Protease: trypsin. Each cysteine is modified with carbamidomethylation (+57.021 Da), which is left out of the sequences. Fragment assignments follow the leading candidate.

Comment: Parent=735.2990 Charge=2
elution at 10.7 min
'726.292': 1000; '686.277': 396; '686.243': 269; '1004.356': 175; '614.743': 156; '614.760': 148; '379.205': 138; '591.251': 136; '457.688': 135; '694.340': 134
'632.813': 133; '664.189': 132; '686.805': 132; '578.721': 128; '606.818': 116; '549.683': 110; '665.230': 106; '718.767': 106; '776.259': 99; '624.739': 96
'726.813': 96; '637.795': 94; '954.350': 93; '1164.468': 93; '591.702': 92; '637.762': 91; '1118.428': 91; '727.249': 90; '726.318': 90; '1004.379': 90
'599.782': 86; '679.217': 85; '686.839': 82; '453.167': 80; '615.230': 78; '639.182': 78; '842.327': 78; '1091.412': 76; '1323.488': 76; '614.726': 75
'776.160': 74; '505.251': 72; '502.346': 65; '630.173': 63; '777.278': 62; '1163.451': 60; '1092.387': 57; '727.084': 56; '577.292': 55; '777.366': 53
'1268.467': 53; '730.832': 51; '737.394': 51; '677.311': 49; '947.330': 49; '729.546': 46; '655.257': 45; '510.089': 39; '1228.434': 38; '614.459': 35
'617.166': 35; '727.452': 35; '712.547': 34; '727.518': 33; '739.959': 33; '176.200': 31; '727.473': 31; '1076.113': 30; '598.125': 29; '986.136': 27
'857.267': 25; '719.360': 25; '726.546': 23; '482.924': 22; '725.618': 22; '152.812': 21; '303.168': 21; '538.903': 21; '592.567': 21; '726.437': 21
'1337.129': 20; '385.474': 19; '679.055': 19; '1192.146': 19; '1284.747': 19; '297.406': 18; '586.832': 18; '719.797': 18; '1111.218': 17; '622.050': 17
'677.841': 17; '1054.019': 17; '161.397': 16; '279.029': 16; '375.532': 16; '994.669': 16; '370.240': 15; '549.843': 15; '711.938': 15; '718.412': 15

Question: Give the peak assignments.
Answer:
mz,ion
679.22,y4
776.26,y5
947.33,y7
1004.36,y8
1228.43,y10
614.73,y10(2+)
379.21,b3
694.34,b7
1163.45,b10
1323.49,b11
505.25,b5-H2O
677.31,b7-NH3
726.29,precursor-H2O(2+)
615.23,y10(2+)+i

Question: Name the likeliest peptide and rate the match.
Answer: QIHSGGNPY[+79.9663]ECK
Confidence: very strong, 99%

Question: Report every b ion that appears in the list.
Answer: b3, b7, b10 and b11.